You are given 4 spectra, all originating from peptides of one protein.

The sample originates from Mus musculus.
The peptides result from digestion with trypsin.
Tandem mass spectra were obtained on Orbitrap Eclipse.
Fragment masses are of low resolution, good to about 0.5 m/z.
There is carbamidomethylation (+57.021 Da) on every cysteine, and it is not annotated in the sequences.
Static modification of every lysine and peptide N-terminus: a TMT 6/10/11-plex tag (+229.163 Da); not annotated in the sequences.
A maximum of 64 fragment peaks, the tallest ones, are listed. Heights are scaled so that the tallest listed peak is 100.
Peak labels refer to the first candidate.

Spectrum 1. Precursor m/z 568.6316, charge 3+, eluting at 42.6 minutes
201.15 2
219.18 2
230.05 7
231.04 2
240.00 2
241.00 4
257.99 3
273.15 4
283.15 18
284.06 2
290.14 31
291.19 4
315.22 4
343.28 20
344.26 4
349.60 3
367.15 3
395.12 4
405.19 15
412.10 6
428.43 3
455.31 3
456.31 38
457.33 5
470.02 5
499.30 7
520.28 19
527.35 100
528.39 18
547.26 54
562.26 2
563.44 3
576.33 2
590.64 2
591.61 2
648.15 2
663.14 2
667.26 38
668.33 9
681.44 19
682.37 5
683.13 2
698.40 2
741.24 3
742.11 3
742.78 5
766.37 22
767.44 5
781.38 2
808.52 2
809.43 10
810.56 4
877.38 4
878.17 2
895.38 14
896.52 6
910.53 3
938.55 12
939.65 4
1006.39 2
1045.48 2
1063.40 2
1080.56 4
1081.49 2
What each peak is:
- 290.14: y2 +DR
- 405.19: y3 +D
- 520.28: y4 +D
- 667.26: y5 +F
- 766.37: y6 +V
- 895.38: y7 +E
- 1080.56: y9 +GQ
- 343.28: b1 +L
- 456.31: b2 +L
- 527.35: b3 +A
- 809.43: b6 +PGQ
- 938.55: b7 +E
- 273.15: y2-NH3
- 877.38: y7-H2O
- 1006.39: y8-NH3
- 1063.40: y9-NH3
- 315.22: a1
- 428.43: a2
- 499.30: a3
- 681.44: b5 or y12(2+)
- 457.33: b2 13C
- 528.39: b3 13C
- 668.33: y5 13C
- 767.44: y6 13C
- 810.56: b6 13C
- 896.52: y7 13C
- 939.65: b7 13C
- 1081.49: y9 13C
Peptide: LLAPGQEVFDDDR
Estimated confidence: very high, 99%
Not ruled out: nothing close

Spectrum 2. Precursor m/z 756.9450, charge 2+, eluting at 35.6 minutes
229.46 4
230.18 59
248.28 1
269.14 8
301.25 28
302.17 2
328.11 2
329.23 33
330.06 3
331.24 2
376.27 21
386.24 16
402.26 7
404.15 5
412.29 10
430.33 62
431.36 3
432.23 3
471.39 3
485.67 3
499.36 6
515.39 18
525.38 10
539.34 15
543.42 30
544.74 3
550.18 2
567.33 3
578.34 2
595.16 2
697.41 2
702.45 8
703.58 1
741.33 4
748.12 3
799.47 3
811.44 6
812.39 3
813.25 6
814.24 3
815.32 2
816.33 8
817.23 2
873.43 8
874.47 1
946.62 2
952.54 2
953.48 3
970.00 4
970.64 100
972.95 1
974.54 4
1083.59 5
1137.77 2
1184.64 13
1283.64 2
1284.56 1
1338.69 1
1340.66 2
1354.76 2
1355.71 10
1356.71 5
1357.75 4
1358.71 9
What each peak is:
- 376.27: y1 +K
- 539.34: y2 +Y
- 702.45: y3 +Y
- 816.33: y4 +N
- 873.43: y5 +G
- 970.64: y6 +P
- 485.67: y6(2+)
- 1083.59: y7 +I
- 1184.64: y8 +T
- 329.23: b1 +V
- 430.33: b2 +T
- 543.42: b3 +I
- 697.41: b5 +PG
- 811.44: b6 +N
- 974.54: b7 +Y
- 799.47: y4-NH3
- 952.54: y6-H2O
- 953.48: y6-NH3
- 412.29: b2-H2O
- 525.38: b3-H2O
- 301.25: a1
- 402.26: a2
- 515.39: a3
- 748.12: p-H2O(2+)
- 431.36: b2 13C
- 703.58: y3 13C
- 812.39: b6 13C
- 817.23: y4 13C
- 874.47: y5 13C
Peptide: VTIPGNYYK
Estimated confidence: very high, 99%
Not ruled out: nothing close

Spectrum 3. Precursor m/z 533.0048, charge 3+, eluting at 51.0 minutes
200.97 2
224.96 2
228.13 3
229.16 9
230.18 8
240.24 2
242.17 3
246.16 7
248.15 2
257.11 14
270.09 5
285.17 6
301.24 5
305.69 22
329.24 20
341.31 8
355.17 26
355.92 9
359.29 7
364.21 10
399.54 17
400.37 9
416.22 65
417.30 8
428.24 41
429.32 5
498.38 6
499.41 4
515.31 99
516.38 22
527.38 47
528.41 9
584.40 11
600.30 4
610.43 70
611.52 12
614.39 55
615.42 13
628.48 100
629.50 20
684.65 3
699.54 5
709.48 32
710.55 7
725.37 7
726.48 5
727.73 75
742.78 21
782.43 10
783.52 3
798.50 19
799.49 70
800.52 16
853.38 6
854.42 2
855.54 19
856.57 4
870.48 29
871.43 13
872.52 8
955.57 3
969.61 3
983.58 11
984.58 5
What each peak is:
- 246.16: y2 +AR
- 359.29: y3 +L
- 416.22: y4 +G
- 515.31: y5 +V
- 614.39: y6 +V
- 799.49: y8 +GQ
- 870.48: y9 +A
- 969.61: y10 +V
- 329.24: b1 +V
- 527.38: b3 +VV
- 628.48: b4 +T
- 364.21: b5(2+) +V
- 798.50: b6 +A
- 855.54: b7 +G
- 983.58: b8 +Q
- 228.13: y2-H2O
- 229.16: y2-NH3
- 341.31: y3-H2O
- 498.38: y5-NH3
- 782.43: y8-NH3
- 610.43: b4-H2O
- 709.48: b5-H2O
- 301.24: a1
- 699.54: a5
- 428.24: b7(2+) or b2
- 417.30: y4 13C
- 516.38: y5 13C
- 528.41: b3 13C
- 611.52: b4-H2O 13C
- 615.42: y6 13C
- 629.50: b4 13C
- 710.55: b5-H2O 13C
- 783.52: y8-NH3 13C
- 800.52: y8 13C
- 856.57: b7 13C
- 871.43: y9 13C
- 984.58: b8 13C
Peptide: VVVTVAGQVVGLAR
Estimated confidence: very high, 99%
Not ruled out: nothing close

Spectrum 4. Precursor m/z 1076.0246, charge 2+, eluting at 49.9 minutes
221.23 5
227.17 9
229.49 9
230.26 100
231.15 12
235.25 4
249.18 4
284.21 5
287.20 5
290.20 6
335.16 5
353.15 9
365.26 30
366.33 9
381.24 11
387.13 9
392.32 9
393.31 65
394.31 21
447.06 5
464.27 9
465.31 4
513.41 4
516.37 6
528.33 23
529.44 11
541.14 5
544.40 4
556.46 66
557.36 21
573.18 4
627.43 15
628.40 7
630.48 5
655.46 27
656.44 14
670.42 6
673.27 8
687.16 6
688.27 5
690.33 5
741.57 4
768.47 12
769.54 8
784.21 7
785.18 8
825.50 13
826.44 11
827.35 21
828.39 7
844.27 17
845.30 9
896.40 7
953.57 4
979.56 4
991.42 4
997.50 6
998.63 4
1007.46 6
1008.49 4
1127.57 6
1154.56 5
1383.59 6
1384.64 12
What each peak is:
- 464.27: y3 +CER
- 690.33: y5 +PE
- 1007.46: y8 +YPG
- 1154.56: y9 +F
- 1383.59: y12 +GAT
- 393.31: b1 +Y
- 556.46: b2 +Y
- 655.46: b3 +V
- 768.47: b4 +L
- 825.50: b5 +G
- 997.50: b7 +AT
- 287.20: y2-NH3
- 673.27: y5-NH3
- 827.35: y7-NH3
- 979.56: b7-H2O
- 365.26: a1
- 528.33: a2
- 627.43: a3
- 394.31: b1 13C
- 557.36: b2 13C
- 656.44: b3 13C
- 828.39: y7-NH3 13C
- 998.63: b7 13C
- 1008.49: y8 13C
Peptide: YYVLGATFYPGPECER
Estimated confidence: very high, 99%
Not ruled out: nothing close

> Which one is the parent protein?
Mucin-2 (Fcgbp, E9Q9C6).